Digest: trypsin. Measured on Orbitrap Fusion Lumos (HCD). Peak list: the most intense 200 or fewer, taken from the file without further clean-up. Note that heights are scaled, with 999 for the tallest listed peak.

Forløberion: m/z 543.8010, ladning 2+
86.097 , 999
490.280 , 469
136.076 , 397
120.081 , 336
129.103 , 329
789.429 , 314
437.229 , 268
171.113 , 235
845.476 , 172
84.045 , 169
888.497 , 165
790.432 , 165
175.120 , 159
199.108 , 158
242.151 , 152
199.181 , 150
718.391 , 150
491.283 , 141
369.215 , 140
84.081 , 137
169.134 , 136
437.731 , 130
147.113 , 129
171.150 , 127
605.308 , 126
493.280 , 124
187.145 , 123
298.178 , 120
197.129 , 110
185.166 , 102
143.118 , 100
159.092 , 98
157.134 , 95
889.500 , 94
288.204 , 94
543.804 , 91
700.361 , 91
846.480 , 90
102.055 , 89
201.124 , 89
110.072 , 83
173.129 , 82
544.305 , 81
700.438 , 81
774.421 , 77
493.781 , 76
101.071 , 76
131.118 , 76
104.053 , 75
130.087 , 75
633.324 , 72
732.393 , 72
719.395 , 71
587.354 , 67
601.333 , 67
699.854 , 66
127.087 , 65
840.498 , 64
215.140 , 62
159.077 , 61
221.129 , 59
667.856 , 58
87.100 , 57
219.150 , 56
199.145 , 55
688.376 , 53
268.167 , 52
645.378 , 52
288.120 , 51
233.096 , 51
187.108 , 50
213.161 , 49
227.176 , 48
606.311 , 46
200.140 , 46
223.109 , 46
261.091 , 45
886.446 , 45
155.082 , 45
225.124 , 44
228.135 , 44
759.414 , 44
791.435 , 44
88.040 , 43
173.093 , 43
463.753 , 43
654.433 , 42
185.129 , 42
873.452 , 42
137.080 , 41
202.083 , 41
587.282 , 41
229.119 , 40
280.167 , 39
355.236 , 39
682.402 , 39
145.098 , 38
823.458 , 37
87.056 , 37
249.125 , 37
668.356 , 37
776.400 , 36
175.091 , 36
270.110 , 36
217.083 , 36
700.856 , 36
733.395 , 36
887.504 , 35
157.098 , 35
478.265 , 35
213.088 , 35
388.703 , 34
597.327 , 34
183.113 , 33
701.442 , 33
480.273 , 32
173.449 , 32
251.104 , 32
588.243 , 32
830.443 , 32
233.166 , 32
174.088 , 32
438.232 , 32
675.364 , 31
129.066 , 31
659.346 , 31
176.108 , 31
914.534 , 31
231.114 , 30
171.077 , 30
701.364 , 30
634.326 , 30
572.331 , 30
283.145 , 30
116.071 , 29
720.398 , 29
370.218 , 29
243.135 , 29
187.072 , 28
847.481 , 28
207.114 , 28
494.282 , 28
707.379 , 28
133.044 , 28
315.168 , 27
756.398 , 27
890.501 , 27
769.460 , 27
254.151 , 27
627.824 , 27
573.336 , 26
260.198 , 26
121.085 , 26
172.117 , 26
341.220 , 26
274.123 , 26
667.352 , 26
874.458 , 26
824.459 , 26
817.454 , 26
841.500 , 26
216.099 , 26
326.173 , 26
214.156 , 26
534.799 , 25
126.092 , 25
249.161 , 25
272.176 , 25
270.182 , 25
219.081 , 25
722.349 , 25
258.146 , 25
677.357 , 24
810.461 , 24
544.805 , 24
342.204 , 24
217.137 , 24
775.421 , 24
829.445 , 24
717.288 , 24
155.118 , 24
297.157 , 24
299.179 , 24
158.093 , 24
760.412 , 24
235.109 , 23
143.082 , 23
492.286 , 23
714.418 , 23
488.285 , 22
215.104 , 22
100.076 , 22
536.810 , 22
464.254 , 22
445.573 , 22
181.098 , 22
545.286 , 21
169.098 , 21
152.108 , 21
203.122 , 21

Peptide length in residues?
10 amino acid residues.

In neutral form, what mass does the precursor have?
1085.587 Da, calculated as (m/z − 1.00728) × 2.

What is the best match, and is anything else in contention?
TPVAIDPAFR 0.99

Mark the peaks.
175.120  y1
490.280  y4
605.308  y5
718.391  y6
789.429  y7
888.497  y8
493.280  y9²⁺
199.108  b2
298.178  b3
369.215  b4
597.327  b6
158.093  y1-NH3
181.098  b2-H2O
280.167  b3-H2O
171.113  a2
270.182  a3
341.220  a4
534.799  prec-H2O²⁺
543.804  prec²⁺
268.167  internal PVA
326.173  internal IDP
86.097  Imm-L/I
88.040  Imm-D
120.081  Imm-F
87.100  Imm-L/I iso1
121.085  Imm-F iso1
172.117  a2 iso1
299.179  b3 iso1
370.218  b4 iso1
491.283  y4 iso1
492.286  y4 iso2
493.781  y9²⁺ iso1
494.282  y9²⁺ iso2
544.305  prec²⁺ iso1
544.805  prec²⁺ iso2
606.311  y5 iso1
719.395  y6 iso1
720.398  y6 iso2
790.432  y7 iso1
791.435  y7 iso2
889.500  y8 iso1
890.501  y8 iso2
Likely interfering peptide: IQLVTEDIR (2+), giving b2 242.151, y2 288.204, b3 355.236, y5 633.324, y6 732.393, y7 845.476